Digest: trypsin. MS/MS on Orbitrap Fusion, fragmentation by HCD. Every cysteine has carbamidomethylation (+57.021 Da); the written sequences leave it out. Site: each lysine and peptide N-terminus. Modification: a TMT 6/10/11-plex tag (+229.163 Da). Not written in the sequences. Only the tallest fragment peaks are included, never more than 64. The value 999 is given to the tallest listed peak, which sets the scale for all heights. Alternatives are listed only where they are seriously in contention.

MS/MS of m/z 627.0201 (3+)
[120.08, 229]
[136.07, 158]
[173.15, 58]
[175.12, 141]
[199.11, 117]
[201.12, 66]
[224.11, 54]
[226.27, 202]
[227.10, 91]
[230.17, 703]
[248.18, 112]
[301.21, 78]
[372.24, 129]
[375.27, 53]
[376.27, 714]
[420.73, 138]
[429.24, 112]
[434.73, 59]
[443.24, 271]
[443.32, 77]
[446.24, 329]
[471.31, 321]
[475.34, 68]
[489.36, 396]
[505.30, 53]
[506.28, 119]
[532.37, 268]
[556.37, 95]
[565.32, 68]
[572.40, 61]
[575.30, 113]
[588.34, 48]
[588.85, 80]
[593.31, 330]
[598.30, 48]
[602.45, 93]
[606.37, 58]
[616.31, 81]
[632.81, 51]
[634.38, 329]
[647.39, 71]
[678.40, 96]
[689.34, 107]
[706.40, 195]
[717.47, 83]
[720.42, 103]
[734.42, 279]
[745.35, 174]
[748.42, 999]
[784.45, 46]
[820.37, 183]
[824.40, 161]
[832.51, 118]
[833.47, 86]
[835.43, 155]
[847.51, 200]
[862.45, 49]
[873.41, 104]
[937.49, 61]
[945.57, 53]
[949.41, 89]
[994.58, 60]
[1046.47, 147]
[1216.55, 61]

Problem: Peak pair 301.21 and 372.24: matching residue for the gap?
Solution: The step is 71.03; alanine (A) has residue mass 71.04 and matches it.

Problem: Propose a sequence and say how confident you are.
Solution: AAVYNHFISDGVK
Estimated confidence: secure, 99%

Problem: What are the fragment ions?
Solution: 120.08 (F immonium), 136.07 (Y immonium), 201.12 (internal IS), 230.17 (whole tag), 301.21 (b1), 372.24 (b2), 376.27 (y1), 434.73 (b6-NH3++), 443.24 (b6++), 443.32 (a3), 471.31 (b3), 475.34 (y2), 532.37 (y3), 634.38 (b4), 647.39 (y4), 720.42 (a5), 734.42 (y5), 748.42 (b5), 847.51 (y6), 994.58 (y7)

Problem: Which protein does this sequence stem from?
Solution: Complement C3 (C3, Q2UVX4, Bos taurus), residues 913 to 925.

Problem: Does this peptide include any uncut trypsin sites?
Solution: No missed cleavages.